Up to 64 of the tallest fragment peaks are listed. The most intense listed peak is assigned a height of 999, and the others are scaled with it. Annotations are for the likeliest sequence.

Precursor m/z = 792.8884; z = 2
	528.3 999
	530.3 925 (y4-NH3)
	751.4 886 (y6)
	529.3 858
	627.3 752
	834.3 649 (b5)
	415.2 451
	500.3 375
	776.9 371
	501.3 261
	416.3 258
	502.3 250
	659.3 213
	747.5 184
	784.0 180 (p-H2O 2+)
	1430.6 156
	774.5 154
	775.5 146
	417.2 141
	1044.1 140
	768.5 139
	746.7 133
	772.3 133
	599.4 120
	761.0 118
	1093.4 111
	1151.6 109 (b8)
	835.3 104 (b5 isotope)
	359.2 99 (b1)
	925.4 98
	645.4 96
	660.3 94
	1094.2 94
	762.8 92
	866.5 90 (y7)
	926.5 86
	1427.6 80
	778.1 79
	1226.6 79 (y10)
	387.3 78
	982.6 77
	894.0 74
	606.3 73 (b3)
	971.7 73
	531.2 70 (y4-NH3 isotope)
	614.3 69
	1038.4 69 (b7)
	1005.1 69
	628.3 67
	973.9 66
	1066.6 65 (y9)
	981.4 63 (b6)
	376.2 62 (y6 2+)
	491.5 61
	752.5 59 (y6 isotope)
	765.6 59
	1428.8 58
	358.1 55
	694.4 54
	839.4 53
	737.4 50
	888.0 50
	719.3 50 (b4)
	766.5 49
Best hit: (+229.16)-EC(+57.02)SLDFGLVC(+57.02)R, 0.99
PTMs: a TMT 6/10/11-plex tag on the N-terminus, carbamidomethylation on C2 and carbamidomethylation on C10
Calculated monoisotopic mass: 1583.7639 Da
Precursor error: -1.0 ppm
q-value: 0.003
Measured neutral mass: 1583.762 Da

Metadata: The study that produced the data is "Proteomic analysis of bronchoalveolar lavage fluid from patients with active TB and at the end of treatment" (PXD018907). In terms of species, the sample is from Homo sapiens. Exploratory study of the host proteome in bronchoalveolar lavage fluid supernatant from tuberculosis patients, comparing active pretreatment TB cases with clinically cured patients at the end of standard 6-month therapy (one of whom later relapsed). All ten patient samples were multiplexed in a single TMT 10-plex set and fractionated into 10 fractions before LC-MS. Recorded for this sample: material: bronchoalveolar lavage fluid supernatant; mixed groups: active TB pretreatment and end of treatment in one TMT set; extract: albumin and IgG depleted, C18 StageTip fractionated peptides; fraction: fraction 3. Enzymatic digestion was performed using trypsin. Acquired on Orbitrap Fusion Lumos with CID. Low-resolution MS/MS; allow 0.5 m/z on fragment masses.